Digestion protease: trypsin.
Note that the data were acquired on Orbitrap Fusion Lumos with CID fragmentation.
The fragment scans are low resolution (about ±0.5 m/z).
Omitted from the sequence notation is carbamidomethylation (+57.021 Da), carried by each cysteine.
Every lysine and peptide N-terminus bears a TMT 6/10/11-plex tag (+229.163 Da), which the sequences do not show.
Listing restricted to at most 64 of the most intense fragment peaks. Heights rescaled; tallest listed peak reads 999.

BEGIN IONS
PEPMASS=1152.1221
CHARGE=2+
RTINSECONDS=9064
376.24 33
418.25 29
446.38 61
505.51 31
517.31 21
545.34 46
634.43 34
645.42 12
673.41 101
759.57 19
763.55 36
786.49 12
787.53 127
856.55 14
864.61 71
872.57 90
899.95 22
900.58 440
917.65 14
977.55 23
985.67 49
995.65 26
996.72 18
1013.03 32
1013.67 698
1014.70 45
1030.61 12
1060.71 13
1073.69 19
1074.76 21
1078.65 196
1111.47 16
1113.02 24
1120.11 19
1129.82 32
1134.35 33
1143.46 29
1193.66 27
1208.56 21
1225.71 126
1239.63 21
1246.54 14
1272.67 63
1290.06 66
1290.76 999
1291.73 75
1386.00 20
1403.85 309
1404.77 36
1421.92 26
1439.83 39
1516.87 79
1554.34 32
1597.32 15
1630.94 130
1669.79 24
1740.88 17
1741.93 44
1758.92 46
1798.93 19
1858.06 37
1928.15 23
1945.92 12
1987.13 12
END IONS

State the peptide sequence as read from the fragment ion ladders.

Neutral mass 2302.230 Da (precursor m/z 1152.1221, 2+).

y series | from C-terminus | start H2O + H+ (19.018):
y1 376.24: +357.22 = K(+229.16)
y2 505.51: +129.27 = E
y3 634.43: +128.92 = E
y4 763.55: +129.12 = E
y5 864.61: +101.06 = T
y6 977.55: +112.94 = L/I
y7 1078.65: +101.10 = T
y8 1193.66: +115.01 = D
y9 1290.76: +97.10 = P
y10 1403.85: +113.09 = L/I
y11 1516.87: +113.02 = L/I
y12 1630.94: +114.07 = N
y13 1758.92: +127.98 = Q
y14 1858.06: +99.14 = V
From the final y ion to the whole peptide (MH+): 445.18 = a gap consistent with D + T, or E + S, after taking off the terminal +229.16

Starting from a proton (1.007), the b series reads from the N-terminus:
b2 446.38: +445.37 = a gap consistent with D + T, or E + S, after taking off the terminal +229.16
b3 545.34: +98.96 = V
b4 673.41: +128.07 = Q
b5 787.53: +114.12 = N
b6 900.58: +113.05 = L/I
b7 1013.67: +113.09 = L/I
b9 1225.71: +212.04 = a gap consistent with D + P, or L/I + V
b11 1439.83: +214.12 = a gap consistent with D + V, or L/I + T
b? 1798.93: +359.10 = unidentified residues
b? 1928.15: +129.22 = E
From the last b ion up to MH+ less water: 357.08 = K(+229.16)

Partial sequence: [445.37]VQNLLPDTLTEEEK. Each L may be isoleucine.

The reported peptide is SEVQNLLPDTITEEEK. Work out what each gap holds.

- [TMT6plex]-SE: calculated 445.238, observed 445.37
The whole peptide comes to 2302.231 Da, against 2302.230 measured.

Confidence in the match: high, 99%
Annotation:
* 376.24 = y1
* 418.25 = a2
* 446.38 = b2
* 505.51 = y2
* 517.31 = a3
* 545.34 = b3
* 634.43 = y3
* 673.41 = b4
* 763.55 = y4
* 787.53 = b5
* 864.61 = y5
* 872.57 = a6
* 900.58 = b6
* 977.55 = y6
* 985.67 = a7
* 995.65 = b7-18
* 1013.67 = b7
* 1014.70 = b7 iso1
* 1078.65 = y7
* 1193.66 = y8
* 1208.56 = b9-17
* 1225.71 = b9
* 1272.67 = y9-18
* 1290.76 = y9
* 1291.73 = y9 iso1
* 1403.85 = y10
* 1404.77 = y10 iso1
* 1421.92 = b11-18
* 1439.83 = b11
* 1516.87 = y11
* 1630.94 = y12
* 1741.93 = y13-17
* 1758.92 = y13
* 1798.93 = b14
* 1858.06 = y14
* 1928.15 = b15